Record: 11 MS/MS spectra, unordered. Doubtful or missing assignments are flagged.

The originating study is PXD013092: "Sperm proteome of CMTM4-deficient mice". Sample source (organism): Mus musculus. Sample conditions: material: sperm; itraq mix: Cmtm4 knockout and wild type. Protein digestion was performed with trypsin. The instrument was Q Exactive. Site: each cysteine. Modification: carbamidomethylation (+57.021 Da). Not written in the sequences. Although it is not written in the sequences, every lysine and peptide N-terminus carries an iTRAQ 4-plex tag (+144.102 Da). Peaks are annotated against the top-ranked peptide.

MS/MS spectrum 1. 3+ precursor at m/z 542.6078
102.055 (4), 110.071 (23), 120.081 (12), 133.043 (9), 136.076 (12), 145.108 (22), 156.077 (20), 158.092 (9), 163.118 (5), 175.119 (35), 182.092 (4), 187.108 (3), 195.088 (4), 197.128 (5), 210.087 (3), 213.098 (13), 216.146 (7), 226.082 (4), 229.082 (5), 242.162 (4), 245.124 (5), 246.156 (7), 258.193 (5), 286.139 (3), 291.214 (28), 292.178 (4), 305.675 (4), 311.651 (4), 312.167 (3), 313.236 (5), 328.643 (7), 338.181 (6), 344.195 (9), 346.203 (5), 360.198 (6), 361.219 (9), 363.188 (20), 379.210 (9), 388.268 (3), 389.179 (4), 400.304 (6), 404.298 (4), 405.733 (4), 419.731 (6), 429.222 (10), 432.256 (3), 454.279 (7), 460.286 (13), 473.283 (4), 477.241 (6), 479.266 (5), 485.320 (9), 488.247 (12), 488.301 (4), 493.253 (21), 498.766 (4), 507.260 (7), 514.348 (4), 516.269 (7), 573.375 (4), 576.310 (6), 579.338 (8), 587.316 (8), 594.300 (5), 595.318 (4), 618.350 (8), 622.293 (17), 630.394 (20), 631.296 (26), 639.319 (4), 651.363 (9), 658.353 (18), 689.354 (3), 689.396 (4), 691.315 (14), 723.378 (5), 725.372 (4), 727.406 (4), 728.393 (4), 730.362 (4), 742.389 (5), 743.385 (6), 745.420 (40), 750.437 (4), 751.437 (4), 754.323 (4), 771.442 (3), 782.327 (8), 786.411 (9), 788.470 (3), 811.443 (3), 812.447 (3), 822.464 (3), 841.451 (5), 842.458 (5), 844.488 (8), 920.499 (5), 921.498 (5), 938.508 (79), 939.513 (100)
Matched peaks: 745.420 -> y7; 175.119 -> y1; 145.108 -> whole tag; 493.253 -> b3; 630.394 -> y6; 622.293 -> b4; 460.286 -> y4; 136.076 -> imm(Y); 379.210 -> b2; 158.092 -> y1-NH3; 133.043 -> imm(C(cam)); 344.195 -> y3-NH3; 361.219 -> y3; 782.327 -> b5; 844.488 -> y8; 216.146 -> b1; 594.300 -> a4; 102.055 -> imm(E); 728.393 -> y7-NH3; 727.406 -> y7-H2O; 573.375 -> y5; 286.139 -> internal N(+0.98)GL
Peptide call: AYNECVN(+0.98)GLVSVR (prob. 0.90)

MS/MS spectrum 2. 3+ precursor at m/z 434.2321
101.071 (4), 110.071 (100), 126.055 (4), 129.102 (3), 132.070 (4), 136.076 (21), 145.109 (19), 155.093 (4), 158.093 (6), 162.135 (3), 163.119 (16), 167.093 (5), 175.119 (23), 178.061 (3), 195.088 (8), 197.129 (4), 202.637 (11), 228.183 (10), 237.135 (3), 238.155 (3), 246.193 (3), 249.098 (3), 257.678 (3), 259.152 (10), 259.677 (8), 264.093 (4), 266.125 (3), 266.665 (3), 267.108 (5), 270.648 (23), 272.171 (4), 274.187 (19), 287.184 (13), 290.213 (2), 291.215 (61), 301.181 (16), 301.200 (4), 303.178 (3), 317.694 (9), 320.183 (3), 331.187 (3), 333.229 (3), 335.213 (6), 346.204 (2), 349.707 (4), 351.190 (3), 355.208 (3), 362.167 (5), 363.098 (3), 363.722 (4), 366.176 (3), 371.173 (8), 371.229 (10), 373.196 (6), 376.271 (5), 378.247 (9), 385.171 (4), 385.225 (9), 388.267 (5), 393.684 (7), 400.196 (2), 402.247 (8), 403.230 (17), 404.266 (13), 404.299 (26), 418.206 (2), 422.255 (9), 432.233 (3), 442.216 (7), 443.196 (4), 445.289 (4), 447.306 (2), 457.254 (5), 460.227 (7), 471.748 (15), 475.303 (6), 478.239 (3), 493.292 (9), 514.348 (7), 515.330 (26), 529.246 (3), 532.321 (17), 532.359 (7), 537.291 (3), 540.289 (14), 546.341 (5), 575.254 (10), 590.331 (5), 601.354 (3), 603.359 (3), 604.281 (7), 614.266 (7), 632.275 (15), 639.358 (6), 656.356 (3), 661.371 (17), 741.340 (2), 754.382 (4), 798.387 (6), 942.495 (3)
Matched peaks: 110.071 -> imm(H); 291.215 -> y1; 404.299 -> y2; 515.330 -> y3-NH3; 145.109 -> whole tag; 274.187 -> y1-NH3; 632.275 -> b5; 259.152 -> b1; 575.254 -> b4; 514.348 -> y3-H2O; 604.281 -> a5; 614.266 -> b5-H2O; 442.216 -> b3-H2O; 532.359 -> y3; 460.227 -> b3; 373.196 -> b2; 335.213 -> y4++; 385.171 -> b6++; 101.071 -> imm(Q); 363.722 -> y5++; 443.196 -> b3-NH3; 432.233 -> a3; 355.208 -> y5-NH3++
Peptide call: NNSN(+0.98)GHQLK (prob. 0.99)

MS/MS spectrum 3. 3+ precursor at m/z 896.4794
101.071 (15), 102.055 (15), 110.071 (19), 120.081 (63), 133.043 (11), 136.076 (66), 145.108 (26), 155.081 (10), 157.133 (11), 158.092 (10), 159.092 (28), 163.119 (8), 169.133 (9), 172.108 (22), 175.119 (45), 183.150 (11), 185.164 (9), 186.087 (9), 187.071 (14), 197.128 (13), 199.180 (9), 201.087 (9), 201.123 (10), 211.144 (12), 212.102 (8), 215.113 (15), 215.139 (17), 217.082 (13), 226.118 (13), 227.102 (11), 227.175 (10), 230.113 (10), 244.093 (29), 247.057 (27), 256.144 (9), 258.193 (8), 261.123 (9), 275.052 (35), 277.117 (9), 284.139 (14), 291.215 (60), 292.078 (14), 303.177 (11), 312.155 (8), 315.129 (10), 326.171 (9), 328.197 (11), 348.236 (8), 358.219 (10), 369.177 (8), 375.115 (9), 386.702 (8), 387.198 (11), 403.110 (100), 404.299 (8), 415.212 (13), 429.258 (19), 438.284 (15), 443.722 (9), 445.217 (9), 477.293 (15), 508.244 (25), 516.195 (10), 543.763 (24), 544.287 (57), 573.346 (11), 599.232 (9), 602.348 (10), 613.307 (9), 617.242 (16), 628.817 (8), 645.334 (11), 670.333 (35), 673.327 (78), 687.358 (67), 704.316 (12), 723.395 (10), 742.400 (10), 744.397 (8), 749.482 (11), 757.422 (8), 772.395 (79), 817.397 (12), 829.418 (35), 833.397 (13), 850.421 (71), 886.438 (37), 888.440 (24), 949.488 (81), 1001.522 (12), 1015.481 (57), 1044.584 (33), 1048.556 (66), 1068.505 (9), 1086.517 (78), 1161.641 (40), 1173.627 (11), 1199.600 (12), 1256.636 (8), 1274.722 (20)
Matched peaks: 949.488 -> y7; 772.395 -> b6; 673.327 -> b5; 1086.517 -> b10; 850.421 -> y6; 687.358 -> y5; 136.076 -> imm(Y); 1048.556 -> y8; 544.287 -> b4; 1015.481 -> b9; 175.119 -> y1; 1161.641 -> y9; 886.438 -> b8; 829.418 -> b7; 670.333 -> y5-NH3; 244.093 -> internal GGE; 159.092 -> imm(W); 145.108 -> whole tag; 1274.722 -> y10; 429.258 -> b3; 101.071 -> imm(Q); 102.055 -> imm(E); 284.139 -> internal PW; 187.071 -> internal AD; 833.397 -> y6-NH3; 1199.600 -> b11; 387.198 -> y3-NH3; 303.177 -> y2; 645.334 -> a5; 315.129 -> internal GGEA; 158.092 -> y1-NH3; 230.113 -> internal TQ; 227.175 -> internal LL; 358.219 -> b2; 199.180 -> internal LL-CO; 186.087 -> internal NA; 201.087 -> internal EA; 256.144 -> internal PW-CO; 261.123 -> internal YP; 1068.505 -> b10-H2O; 744.397 -> a6; 212.102 -> internal TQ-H2O
Peptide call: VNADEVGGEALGRLLVVYPWTQR isolated at M+1 (prob. 0.90)

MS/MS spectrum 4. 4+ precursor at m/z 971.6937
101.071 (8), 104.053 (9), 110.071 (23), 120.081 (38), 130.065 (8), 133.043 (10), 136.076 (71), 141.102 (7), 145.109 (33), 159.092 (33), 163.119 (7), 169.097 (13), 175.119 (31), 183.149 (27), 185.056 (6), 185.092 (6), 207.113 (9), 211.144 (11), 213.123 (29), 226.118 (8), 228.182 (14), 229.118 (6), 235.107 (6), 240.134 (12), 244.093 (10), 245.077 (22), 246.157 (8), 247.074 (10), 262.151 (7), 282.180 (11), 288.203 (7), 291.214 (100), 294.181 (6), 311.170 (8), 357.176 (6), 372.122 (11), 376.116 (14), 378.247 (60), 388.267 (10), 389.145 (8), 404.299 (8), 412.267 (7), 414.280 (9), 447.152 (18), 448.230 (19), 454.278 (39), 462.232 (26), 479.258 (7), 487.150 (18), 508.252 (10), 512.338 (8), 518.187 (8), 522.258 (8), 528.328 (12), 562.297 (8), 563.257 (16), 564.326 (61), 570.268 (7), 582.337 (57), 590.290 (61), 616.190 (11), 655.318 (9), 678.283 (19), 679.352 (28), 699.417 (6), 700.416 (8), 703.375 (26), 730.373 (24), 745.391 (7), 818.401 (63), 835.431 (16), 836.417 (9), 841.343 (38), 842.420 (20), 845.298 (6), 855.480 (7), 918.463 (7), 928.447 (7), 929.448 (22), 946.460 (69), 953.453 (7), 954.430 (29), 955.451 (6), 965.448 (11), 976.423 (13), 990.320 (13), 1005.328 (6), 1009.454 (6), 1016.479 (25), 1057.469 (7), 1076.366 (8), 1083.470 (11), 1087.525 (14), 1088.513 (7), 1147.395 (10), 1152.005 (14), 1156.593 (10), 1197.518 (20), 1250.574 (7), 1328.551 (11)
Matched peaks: 291.214 -> y1; 136.076 -> imm(Y); 946.460 -> b7; 818.401 -> b6; 564.326 -> y3; 590.290 -> b4; 378.247 -> y2; 120.081 -> imm(F); 145.109 -> whole tag; 159.092 -> imm(W); 679.352 -> y4; 183.149 -> internal PI-CO; 703.375 -> b5; 462.232 -> b3; 1016.479 -> y7; 110.071 -> imm(H); 929.448 -> y6; 842.420 -> y5; 1087.525 -> y8; 1152.005 -> b19++; 211.144 -> internal PI; 282.180 -> internal PIA; 244.093 -> internal DQ; 133.043 -> imm(C(cam)); 1156.593 -> b9; 207.113 -> internal AY-CO; 226.118 -> internal QP; 389.145 -> internal DWS; 101.071 -> imm(Q); 246.157 -> b1; 562.297 -> a4; 1057.469 -> b17-H2O++; 918.463 -> a7; 928.447 -> b7-H2O; 1250.574 -> y9; 235.107 -> internal AY; 229.118 -> internal LD; 357.176 -> internal QLD
Peptide call: TSEQLDQPIAACCFNHN(+0.98)GNIFAYASSYDWSK (prob. 0.60); TSEQLDQPIAACCFN(+0.98)HNGNIFAYASSYDWSK (prob. 0.20); TSEQLDQPIAACCFNHNGN(+0.98)IFAYASSYDWSK (prob. 0.10)
The peaks do not settle the modification site.

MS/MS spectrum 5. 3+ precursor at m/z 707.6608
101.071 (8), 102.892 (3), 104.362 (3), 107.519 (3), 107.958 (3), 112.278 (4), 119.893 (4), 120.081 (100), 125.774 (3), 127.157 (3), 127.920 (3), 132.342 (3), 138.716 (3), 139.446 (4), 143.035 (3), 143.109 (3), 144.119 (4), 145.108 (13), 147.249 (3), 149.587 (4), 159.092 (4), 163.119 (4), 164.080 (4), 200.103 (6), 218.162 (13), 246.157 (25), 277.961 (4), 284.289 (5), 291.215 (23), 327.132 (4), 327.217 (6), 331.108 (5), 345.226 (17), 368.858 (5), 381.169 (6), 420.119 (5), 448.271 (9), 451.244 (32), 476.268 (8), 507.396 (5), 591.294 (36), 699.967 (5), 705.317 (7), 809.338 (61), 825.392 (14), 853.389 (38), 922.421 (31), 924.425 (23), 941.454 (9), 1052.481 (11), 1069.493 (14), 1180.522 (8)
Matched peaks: 120.081 -> imm(F); 809.338 -> y5; 853.389 -> b6; 591.294 -> b4; 451.244 -> y2; 922.421 -> y6; 246.157 -> b1; 291.215 -> y1; 924.425 -> b7; 345.226 -> b2; 825.392 -> a6; 1069.493 -> y7; 218.162 -> a1; 145.108 -> whole tag; 1052.481 -> b8; 448.271 -> a3; 476.268 -> b3; 101.071 -> imm(Q); 1180.522 -> y8-NH3; 200.103 -> internal AQ; 327.217 -> b2-H2O
Peptide call: TVMDDFAQFLDT(-18.01)CCK (prob. 0.45); TVMDDFAQFLD(-18.01)TCCK (prob. 0.40)
The peaks do not settle the modification site.

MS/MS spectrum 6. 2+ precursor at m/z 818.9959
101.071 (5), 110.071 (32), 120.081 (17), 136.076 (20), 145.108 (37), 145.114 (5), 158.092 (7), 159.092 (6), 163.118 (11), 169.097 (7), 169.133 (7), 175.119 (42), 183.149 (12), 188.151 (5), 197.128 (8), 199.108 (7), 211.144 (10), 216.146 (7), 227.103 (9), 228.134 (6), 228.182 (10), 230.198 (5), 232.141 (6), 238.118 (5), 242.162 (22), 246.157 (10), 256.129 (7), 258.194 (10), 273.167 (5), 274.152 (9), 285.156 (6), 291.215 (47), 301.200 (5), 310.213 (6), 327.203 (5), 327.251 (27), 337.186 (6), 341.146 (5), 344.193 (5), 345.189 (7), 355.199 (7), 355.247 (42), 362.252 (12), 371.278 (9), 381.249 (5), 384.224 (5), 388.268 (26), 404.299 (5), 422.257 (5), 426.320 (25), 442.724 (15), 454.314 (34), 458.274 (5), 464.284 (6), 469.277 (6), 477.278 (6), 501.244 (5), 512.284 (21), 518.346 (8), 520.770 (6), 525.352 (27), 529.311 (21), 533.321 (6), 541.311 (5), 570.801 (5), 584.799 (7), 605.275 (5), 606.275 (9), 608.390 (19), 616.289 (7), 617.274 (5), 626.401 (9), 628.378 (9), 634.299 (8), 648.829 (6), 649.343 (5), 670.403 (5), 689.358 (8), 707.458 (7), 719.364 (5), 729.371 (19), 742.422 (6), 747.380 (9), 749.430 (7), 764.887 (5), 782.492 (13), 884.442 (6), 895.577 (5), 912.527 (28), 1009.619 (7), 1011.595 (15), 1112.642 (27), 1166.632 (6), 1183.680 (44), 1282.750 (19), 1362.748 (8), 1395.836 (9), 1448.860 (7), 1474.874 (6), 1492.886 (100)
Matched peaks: 1183.680 -> y12; 175.119 -> y1; 355.247 -> b2; 145.108 -> whole tag; 454.314 -> b3; 912.527 -> y9; 1112.642 -> y11; 327.251 -> a2; 525.352 -> b4; 426.320 -> a3; 242.162 -> b1; 512.284 -> y5-NH3; 529.311 -> y5; 608.390 -> b5-H2O; 1282.750 -> y13; 1011.595 -> y10; 782.492 -> b7; 1395.836 -> y14; 626.401 -> b5; 628.378 -> y6; 256.129 -> internal PAS; 707.458 -> b6-H2O; 1009.619 -> b9; 158.092 -> y1-NH3; 355.199 -> internal VPAS; 285.156 -> internal GLN; 742.422 -> y7; 384.224 -> internal VGLN; 238.118 -> internal PAS-H2O; 895.577 -> b8; 327.203 -> internal LNV; 344.193 -> y3-NH3
Peptide call: PLVATVGLNVPASVR (prob. 0.99)

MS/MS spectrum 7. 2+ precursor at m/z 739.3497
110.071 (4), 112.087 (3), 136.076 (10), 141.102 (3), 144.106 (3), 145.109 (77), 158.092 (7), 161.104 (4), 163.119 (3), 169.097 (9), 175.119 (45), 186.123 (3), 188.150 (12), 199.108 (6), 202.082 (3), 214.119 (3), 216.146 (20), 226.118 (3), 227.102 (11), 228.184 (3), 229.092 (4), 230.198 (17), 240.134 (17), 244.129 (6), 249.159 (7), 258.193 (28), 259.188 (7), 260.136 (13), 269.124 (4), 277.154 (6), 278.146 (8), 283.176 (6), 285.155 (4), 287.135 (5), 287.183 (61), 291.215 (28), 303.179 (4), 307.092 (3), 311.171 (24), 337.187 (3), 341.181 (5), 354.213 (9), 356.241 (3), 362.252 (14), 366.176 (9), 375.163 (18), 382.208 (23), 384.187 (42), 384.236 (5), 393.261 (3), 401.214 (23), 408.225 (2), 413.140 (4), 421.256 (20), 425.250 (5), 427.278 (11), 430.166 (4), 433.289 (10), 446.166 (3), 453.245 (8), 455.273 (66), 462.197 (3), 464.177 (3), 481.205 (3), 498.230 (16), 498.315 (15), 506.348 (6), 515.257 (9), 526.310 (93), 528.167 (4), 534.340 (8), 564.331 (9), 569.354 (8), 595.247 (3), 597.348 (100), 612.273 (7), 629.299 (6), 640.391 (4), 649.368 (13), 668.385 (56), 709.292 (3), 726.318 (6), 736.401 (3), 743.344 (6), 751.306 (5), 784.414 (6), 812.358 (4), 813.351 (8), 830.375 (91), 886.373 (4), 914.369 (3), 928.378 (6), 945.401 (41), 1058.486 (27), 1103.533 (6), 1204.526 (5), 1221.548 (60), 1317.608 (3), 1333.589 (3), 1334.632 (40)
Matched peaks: 145.109 -> whole tag; 291.215 -> y1; 375.163 -> b2; 362.252 -> y2; 260.136 -> b1; 433.289 -> y3; 136.076 -> imm(Y); 564.331 -> y4; 784.414 -> y6; 1103.533 -> y9; 751.306 -> b6; 886.373 -> a7; 914.369 -> b7; 462.197 -> b3
Peptide call: DN(+0.98)STMGYMAAK (prob. 0.90)

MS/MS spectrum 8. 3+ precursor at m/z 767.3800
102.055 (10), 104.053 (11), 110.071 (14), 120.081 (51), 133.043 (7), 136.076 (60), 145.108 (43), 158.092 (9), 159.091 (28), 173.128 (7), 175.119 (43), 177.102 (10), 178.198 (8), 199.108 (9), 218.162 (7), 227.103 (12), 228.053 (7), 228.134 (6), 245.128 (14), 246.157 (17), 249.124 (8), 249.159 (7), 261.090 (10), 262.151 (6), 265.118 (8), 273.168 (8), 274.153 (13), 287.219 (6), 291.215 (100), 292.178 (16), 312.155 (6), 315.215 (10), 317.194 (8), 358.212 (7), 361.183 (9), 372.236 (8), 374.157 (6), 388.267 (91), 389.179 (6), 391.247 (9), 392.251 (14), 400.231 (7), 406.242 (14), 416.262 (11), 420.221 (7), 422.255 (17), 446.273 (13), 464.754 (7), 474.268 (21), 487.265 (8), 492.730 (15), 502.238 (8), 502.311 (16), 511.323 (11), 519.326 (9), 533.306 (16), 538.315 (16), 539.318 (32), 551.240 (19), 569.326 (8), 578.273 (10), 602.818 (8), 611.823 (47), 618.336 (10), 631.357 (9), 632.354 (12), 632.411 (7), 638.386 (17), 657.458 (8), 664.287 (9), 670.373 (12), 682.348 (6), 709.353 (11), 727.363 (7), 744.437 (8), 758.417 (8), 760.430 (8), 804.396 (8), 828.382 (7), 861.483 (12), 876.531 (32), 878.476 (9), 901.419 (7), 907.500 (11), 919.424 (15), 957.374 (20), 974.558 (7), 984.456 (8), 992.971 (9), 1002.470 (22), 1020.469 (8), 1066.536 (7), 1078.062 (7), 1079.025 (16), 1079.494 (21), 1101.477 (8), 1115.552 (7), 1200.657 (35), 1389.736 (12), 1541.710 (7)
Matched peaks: 291.215 -> y1; 388.267 -> y2; 136.076 -> imm(Y); 145.108 -> whole tag; 159.091 -> imm(W); 1002.470 -> b8-H2O; 502.311 -> y3; 919.424 -> b7; 104.053 -> imm(M); 416.262 -> b3; 907.500 -> y6; 315.215 -> b2; 102.055 -> imm(E); 618.336 -> b4; 631.357 -> y4; 984.456 -> y15-H2O++; 804.396 -> b6; 1020.469 -> b8; 744.437 -> y5; 1115.552 -> b9-H2O; 901.419 -> b7-H2O; 287.219 -> a2
Peptide call: GITW(+15.99)GEDTLMEYLENPK (prob. 0.90)

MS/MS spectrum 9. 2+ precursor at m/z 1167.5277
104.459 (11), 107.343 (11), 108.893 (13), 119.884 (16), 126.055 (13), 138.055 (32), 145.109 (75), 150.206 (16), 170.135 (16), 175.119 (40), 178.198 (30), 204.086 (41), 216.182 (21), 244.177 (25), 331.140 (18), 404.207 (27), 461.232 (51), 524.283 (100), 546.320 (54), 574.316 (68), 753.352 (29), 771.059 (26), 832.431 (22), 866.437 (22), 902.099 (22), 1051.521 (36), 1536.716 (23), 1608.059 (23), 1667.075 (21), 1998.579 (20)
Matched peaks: 524.283 -> y4; 145.109 -> whole tag; 574.316 -> b4; 546.320 -> a4; 461.232 -> b3; 175.119 -> y1; 1051.521 -> y9; 753.352 -> y6; 404.207 -> b2; 244.177 -> b1; 866.437 -> y7; 216.182 -> a1
Peptide call: VCGLCGNFDDNAINDFTTR isolated at M+1 (prob. 0.99)

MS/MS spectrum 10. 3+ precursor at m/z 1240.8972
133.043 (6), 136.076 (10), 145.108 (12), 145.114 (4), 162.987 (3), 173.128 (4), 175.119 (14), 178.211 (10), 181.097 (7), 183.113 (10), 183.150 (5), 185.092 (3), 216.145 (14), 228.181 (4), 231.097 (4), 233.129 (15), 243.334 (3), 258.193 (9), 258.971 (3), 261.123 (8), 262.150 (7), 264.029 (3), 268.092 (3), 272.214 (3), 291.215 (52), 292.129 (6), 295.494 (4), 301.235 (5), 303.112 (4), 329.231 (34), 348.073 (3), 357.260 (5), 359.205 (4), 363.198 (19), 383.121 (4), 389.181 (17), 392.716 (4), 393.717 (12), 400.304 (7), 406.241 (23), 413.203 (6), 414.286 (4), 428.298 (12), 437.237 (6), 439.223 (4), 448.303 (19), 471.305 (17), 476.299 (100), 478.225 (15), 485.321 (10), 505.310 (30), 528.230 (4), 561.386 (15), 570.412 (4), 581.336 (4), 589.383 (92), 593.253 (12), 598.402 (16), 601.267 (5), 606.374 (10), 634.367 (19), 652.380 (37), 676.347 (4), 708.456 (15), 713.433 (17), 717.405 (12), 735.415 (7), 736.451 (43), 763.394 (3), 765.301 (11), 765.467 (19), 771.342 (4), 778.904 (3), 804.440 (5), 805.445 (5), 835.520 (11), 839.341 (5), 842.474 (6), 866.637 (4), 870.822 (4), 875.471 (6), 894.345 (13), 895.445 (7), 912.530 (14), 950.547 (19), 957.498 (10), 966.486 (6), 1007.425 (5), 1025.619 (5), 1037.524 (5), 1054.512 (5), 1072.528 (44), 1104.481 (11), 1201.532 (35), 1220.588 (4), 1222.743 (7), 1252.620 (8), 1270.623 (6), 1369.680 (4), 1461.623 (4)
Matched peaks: 1072.528 -> b9; 1201.532 -> y11; 363.198 -> y3; 713.433 -> b6; 598.402 -> b5; 478.225 -> y4; 175.119 -> y1; 894.345 -> y8; 145.108 -> whole tag; 593.253 -> y5; 428.298 -> b3; 765.301 -> y7; 1104.481 -> y10; 485.321 -> b4; 957.498 -> b8; 258.193 -> b1; 1252.620 -> b11-H2O; 262.150 -> y2; 400.304 -> a3; 437.237 -> internal PPLE; 842.474 -> b7; 413.203 -> internal DPTV; 1270.623 -> b11; 601.267 -> y11++; 1054.512 -> b9-H2O; 1007.425 -> y9; 528.230 -> internal PTVDD; 1461.623 -> y13; 570.412 -> a5; 1369.680 -> b12
Peptide call: LGLGIDEDDPTVDDTSAAVTEEMPPLEGDDDTSR isolated at M+1 (prob. 0.99)

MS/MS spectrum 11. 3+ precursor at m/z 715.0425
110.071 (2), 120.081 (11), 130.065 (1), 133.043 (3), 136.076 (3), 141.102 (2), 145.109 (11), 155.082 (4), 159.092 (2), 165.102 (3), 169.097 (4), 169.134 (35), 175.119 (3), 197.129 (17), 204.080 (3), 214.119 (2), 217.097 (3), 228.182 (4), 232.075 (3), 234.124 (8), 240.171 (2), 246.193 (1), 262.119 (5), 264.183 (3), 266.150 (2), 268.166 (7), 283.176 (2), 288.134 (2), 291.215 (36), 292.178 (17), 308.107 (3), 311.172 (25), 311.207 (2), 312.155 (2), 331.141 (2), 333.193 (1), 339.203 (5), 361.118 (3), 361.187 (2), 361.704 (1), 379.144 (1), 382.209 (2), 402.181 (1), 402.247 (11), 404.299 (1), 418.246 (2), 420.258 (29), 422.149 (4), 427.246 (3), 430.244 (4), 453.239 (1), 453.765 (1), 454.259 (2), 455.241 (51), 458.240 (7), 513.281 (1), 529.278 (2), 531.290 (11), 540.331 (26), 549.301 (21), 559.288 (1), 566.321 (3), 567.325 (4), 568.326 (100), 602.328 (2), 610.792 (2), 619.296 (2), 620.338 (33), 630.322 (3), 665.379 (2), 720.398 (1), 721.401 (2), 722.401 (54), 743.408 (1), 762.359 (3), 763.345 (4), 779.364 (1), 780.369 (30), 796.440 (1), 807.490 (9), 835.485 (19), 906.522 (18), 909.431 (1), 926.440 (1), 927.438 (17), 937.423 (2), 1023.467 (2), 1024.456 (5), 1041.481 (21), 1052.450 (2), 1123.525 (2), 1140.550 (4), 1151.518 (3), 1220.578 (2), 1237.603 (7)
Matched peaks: 568.326 -> b3; 722.401 -> b5; 455.241 -> b2; 291.215 -> y1; 169.134 -> internal PV-CO; 620.338 -> y4; 780.369 -> y5; 420.258 -> y2; 540.331 -> a3; 311.172 -> internal PVN; 1041.481 -> y7; 549.301 -> y3; 835.485 -> b6; 906.522 -> b7; 927.438 -> y6; 197.129 -> internal PV; 292.178 -> b1; 145.109 -> whole tag; 402.247 -> y2-H2O; 120.081 -> imm(F); 531.290 -> y3-H2O; 807.490 -> a6; 234.124 -> internal NF-CO; 1237.603 -> y9; 268.166 -> internal LPG; 458.240 -> internal PVNF; 1024.456 -> y7-NH3; 262.119 -> internal NF; 339.203 -> internal PGLA; 1140.550 -> y8; 155.082 -> internal PG; 169.097 -> internal AP; 763.345 -> y5-NH3; 422.149 -> internal NFC; 427.246 -> a2; 133.043 -> imm(C(cam)); 361.118 -> internal CAE; 264.183 -> a1; 762.359 -> y5-H2O; 204.080 -> internal CA-CO; 308.107 -> internal FC; 232.075 -> internal CA; 136.076 -> imm(Y); 141.102 -> internal AP-CO; 1220.578 -> y9-NH3; 266.150 -> y3-H2O++; 214.119 -> internal VN; 610.792 -> y9-NH3++; 1123.525 -> y8-NH3; 665.379 -> b4; 602.328 -> y4-H2O; 382.209 -> internal APVN; 361.187 -> internal VNF; 1023.467 -> y7-H2O; 909.431 -> y6-H2O; 379.144 -> internal FCA
Peptide call: FYLPGLAPVNFCAEEK (prob. 0.99)